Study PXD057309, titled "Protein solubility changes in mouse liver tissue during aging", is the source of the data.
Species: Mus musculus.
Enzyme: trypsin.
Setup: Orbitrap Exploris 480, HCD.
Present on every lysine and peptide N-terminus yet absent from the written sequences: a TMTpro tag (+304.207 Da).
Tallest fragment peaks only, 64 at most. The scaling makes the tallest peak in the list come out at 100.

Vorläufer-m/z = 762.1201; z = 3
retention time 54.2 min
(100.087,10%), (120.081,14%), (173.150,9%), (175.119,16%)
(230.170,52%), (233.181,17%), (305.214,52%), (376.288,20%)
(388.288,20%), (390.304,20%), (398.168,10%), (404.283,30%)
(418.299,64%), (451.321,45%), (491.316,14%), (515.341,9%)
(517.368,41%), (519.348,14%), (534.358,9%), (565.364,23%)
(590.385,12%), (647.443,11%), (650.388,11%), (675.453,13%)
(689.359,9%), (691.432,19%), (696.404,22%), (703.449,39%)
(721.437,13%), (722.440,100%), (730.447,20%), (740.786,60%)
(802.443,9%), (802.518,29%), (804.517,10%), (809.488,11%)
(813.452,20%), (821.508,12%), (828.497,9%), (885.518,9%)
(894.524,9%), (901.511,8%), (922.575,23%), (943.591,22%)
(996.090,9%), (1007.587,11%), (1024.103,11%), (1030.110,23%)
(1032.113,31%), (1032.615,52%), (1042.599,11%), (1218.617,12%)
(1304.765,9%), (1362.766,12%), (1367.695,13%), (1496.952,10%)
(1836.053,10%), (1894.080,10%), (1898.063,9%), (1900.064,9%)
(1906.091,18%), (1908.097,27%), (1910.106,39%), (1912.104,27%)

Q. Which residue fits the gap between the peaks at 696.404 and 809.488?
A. gap=113.084; residue=leucine or isoleucine (L/I); residue mass=113.084

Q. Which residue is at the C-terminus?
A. Lysine (K).

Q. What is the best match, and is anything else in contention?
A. VSVTIRPGM[+15.9949]TLLMNK 98%

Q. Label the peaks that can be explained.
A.
- 305.214: intact tag
- 376.288: a1
- 404.283: b1
- 451.321: y1
- 491.316: b2
- 565.364: y2
- 590.385: b3
- 691.432: b4
- 696.404: y3
- 740.786: prec-CH4SO 3+
- 804.517: b5
- 809.488: y4
- 922.575: y5
- 943.591: b6-NH3
- 1362.766: b10

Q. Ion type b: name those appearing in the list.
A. b1, b2, b3, b4, b5 and b10.

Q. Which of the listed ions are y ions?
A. y1, y2, y3, y4 and y5.

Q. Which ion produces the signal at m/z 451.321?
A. m/z: 451.321 | Ion: y1 | Description: the last residue (K), charge 1+

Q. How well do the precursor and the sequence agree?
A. The calculated m/z is 762.1174, so the error is +3.5 ppm.